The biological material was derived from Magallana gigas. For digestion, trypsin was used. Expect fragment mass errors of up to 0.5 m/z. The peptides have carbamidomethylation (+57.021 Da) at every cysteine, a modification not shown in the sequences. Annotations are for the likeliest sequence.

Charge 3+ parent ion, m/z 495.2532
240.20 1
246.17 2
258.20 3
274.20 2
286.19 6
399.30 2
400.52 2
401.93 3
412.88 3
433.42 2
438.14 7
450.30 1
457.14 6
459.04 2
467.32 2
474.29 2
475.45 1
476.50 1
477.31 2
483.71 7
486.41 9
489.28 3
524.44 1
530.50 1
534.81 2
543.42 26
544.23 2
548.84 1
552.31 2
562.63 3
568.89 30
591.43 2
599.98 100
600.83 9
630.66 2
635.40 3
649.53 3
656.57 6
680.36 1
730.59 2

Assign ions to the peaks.
y6^2+ at 412.88, y7^2+ +F at 486.41, y8^2+ +N at 543.42, y9^2+ +L at 599.98, y10^2+ +I at 656.57, y10^3+ at 438.14, y11^3+ +G at 457.14, b3 +DGI at 286.19, a3 at 258.20

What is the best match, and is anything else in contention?
DGILNFFHDHLR
Confidence: 99%

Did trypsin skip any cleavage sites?
No, none.

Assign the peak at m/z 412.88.
Peak at m/z 412.88, assigned y6^2+: the last 6 residues (FHDHLR), charge 2+.